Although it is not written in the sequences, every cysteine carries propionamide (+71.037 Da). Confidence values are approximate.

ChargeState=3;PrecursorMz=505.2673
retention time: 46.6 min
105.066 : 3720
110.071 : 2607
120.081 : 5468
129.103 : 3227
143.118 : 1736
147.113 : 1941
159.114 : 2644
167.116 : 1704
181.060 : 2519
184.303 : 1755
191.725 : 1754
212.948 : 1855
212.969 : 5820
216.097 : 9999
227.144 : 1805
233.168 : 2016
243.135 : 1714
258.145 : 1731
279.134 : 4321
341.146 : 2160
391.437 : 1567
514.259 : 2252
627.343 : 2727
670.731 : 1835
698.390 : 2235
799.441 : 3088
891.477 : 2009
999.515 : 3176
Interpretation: SQLSVAETALTEHK
ID confidence: very strong, 99%
Molecular formula: C64H108N18O24 | Theoretical neutral mass: 1512.7784 Da | Precursor mass error: +1.1 ppm | Cleavages seen: 7 of 13 | Protein's organism: Bos taurus | Neutral mass: 1512.780 Da | Stretches of unproven order: S1-Q2, L3-V5, A6-E7, T11-H13
Marked peaks:
105.066 : 3720 = ?
110.071 : 2607 = imm. H
120.081 : 5468 = ?
129.103 : 3227 = y1-H2O
143.118 : 1736 = ?
147.113 : 1941 = y1
159.114 : 2644 = ?
167.116 : 1704 = ?
181.060 : 2519 = ?
184.303 : 1755 = ?
191.725 : 1754 = ?
212.948 : 1855 = ?
212.969 : 5820 = ?
216.097 : 9999 = b2
227.144 : 1805 = ?
233.168 : 2016 = ?
243.135 : 1714 = ?
258.145 : 1731 = int. SVA
279.134 : 4321 = ?
341.146 : 2160 = ?
391.437 : 1567 = ?
514.259 : 2252 = y4
627.343 : 2727 = y5
670.731 : 1835 = ?
698.390 : 2235 = y6
799.441 : 3088 = y7
891.477 : 2009 = ?
999.515 : 3176 = y9

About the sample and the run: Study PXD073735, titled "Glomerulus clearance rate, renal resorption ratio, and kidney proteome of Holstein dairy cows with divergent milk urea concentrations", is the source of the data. The sample originates from Bos taurus. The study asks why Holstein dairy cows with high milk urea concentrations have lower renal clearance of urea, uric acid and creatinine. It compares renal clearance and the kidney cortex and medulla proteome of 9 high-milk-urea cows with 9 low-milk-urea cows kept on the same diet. Recorded for this sample: strain: German Holstein; material: kidney cortex and medulla; medium: total mixed ration, 15% crude protein. Enzyme used for proteolysis: trypsin. The mass spectrometer used for acquisition was Q Exactive HF.